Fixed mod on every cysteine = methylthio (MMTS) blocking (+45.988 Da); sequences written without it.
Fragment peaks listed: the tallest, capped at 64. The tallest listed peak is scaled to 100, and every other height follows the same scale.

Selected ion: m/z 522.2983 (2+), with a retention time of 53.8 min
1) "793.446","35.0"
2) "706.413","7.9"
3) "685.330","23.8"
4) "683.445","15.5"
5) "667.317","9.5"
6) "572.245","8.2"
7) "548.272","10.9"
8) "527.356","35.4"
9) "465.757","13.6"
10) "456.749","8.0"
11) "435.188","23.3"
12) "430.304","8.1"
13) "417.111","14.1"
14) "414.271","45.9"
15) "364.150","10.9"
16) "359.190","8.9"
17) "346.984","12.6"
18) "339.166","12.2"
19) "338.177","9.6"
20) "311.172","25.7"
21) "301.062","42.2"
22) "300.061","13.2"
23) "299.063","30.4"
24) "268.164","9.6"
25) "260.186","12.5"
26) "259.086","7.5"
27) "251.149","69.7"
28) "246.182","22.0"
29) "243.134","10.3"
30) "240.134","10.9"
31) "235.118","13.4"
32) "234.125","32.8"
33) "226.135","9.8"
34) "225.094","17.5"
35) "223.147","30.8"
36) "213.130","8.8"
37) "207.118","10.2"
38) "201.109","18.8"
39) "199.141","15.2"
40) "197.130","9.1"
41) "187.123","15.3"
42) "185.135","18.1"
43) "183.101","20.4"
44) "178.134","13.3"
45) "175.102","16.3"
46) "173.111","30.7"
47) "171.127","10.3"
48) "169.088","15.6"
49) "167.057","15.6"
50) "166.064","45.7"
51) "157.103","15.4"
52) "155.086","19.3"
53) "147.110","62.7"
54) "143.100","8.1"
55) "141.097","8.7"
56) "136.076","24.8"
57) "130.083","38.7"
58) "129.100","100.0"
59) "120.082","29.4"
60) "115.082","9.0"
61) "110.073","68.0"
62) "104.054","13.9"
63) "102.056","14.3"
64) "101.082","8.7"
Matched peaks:
147.110 → y1
246.182 → y2
430.304 → y4
706.413 → y6
793.446 → y7
465.757 → y8^2+
251.149 → b2
338.177 → b3
685.330 → b6
456.749 → y8-H2O^2+
234.125 → b4-H2O^2+
667.317 → b6-H2O
364.150 → int(SFE)
435.188 → int(SFEA)
102.056 → Imm-E
110.073 → Imm-H
120.082 → Imm-F
What it could be:
1) LHSFEALVK [99%]
PTMs: none
Calculated monoisotopic mass: 1042.5811 Da
Cleavages seen: 7 of 8
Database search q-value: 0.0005
Measured neutral mass: 1042.582 Da
Stretches of unproven order: F4-E5

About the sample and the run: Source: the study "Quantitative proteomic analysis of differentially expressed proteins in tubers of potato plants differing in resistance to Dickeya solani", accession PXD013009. The biological material was derived from Solanum tuberosum. Recorded for this sample: material: tuber tissue. The enzyme used for digestion was trypsin. Mass spectrometer used: Q Exactive.